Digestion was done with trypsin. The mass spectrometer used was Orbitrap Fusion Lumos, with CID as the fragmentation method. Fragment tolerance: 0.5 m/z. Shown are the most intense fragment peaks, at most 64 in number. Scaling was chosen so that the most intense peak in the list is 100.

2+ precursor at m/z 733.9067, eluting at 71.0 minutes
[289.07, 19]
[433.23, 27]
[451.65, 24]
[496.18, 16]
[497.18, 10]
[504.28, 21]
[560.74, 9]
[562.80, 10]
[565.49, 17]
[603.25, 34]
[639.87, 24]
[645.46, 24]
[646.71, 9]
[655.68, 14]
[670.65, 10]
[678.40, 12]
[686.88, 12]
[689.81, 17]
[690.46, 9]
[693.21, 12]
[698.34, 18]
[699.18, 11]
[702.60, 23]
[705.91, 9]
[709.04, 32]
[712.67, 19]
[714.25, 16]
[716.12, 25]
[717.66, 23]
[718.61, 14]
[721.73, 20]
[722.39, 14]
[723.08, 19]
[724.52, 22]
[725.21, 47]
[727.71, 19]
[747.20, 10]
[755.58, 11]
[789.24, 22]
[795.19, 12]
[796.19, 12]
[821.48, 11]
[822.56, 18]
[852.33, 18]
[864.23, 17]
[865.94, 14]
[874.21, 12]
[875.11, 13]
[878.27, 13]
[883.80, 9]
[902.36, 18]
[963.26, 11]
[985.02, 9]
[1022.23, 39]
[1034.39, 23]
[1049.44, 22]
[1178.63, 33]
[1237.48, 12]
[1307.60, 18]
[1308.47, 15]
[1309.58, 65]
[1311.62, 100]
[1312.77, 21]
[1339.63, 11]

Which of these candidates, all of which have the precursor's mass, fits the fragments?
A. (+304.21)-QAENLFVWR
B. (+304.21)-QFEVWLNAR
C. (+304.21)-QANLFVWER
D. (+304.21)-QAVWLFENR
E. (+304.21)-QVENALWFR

(+304.21)-QAVWLFENR, listed as D. Matching the b and y ions to the spectrum gives 5 for A, 3 for B, 5 for C, 13 for D and 2 for E.

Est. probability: 0.99
Ions assigned:
289.07: y2 +NR
678.40: y5 +LFE
864.23: y6 +W
963.26: y7 +V
1034.39: y8 +A
433.23: b1 +(+304.21)-Q
504.28: b2 +A
603.25: b3 +V
789.24: b4 +W
902.36: b5 +L
1049.44: b6 +F
1178.63: b7 +E
725.21: precursor-H2O 2+